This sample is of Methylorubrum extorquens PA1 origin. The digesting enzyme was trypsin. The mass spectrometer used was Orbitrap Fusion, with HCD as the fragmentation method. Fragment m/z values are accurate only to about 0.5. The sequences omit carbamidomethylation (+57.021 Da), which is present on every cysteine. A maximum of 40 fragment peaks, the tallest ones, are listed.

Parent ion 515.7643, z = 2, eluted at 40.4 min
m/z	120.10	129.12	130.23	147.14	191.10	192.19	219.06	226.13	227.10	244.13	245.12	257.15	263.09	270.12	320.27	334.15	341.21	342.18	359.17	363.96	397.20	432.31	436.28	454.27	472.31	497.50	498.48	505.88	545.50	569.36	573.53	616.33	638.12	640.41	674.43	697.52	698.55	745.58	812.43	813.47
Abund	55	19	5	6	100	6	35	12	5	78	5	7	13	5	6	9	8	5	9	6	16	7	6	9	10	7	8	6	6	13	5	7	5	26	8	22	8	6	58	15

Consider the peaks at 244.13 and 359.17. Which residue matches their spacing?
They sit 115.04 apart, and that matches aspartate (D) (residue mass 115.03).

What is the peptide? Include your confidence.
AFDGPAIDPK - confident

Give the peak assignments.
a2	191.10
y2	244.13
y8	812.43
imm(F)	120.10
b2	219.06
y6	640.41
y7	697.52
y1-H2O	129.12
y8 iso1	813.47
y2-H2O	226.13
y4	472.31
y3	359.17
y4-H2O	454.27
b3	334.15
y7 iso1	698.55
y3-H2O	341.21
y1	147.14

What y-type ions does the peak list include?
y1, y2, y3, y4, y6, y7 and y8.

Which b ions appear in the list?
b2 and b3.